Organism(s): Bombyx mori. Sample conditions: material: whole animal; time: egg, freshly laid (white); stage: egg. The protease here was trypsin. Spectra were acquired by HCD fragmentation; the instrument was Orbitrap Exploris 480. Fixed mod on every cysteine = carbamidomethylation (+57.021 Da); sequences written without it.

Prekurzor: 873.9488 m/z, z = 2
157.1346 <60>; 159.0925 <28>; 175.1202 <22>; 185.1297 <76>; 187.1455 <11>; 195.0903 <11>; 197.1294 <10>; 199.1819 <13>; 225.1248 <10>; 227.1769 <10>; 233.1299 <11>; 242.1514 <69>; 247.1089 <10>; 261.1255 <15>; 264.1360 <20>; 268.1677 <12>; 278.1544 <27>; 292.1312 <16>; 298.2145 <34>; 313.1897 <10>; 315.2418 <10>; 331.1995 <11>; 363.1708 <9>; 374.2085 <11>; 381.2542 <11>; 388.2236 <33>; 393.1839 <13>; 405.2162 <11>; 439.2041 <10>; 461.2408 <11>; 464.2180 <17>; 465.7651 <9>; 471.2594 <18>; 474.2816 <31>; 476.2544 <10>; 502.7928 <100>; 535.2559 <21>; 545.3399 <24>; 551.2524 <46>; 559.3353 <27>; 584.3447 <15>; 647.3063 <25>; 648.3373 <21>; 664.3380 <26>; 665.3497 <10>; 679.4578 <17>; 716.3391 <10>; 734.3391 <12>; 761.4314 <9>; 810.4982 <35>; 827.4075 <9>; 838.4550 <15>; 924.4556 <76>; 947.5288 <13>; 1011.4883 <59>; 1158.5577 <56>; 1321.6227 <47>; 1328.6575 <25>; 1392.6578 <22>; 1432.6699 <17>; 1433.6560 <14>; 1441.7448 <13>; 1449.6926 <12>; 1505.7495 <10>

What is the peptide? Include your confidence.
ALIQYFSPYLSADMK
Assignment confidence: near certain

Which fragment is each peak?
278.1544  y2
393.1839  y3
464.2180  y4
551.2524  y5
664.3380  y6
827.4075  y7
924.4556  y8
1011.4883  y9
1158.5577  y10
1321.6227  y11
1449.6926  y12
185.1297  b2
298.2145  b3
261.1255  y2-NH3
647.3063  y6-NH3
716.3391  y12-H2O^2
157.1346  a2
199.1819  internal-LI-CO
227.1769  internal-LI
242.1514  internal-IQ
264.1360  internal-QY-CO
292.1312  internal-QY
374.2085  internal-PYL
405.2162  internal-IQY
439.2041  internal-QYF
461.2408  internal-SPYL

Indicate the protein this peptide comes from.
G protein pathway suppressor 1 (693104, Q2F5R2), residues 356 to 370.

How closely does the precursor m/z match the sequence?
Since the calculated m/z is 873.9422, the error works out to +7.6 ppm.

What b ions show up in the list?
b2 and b3.

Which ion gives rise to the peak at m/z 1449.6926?
The peak at m/z 1449.6926 is y12: the last 12 residues (QYFSPYLSADMK), charge 1+.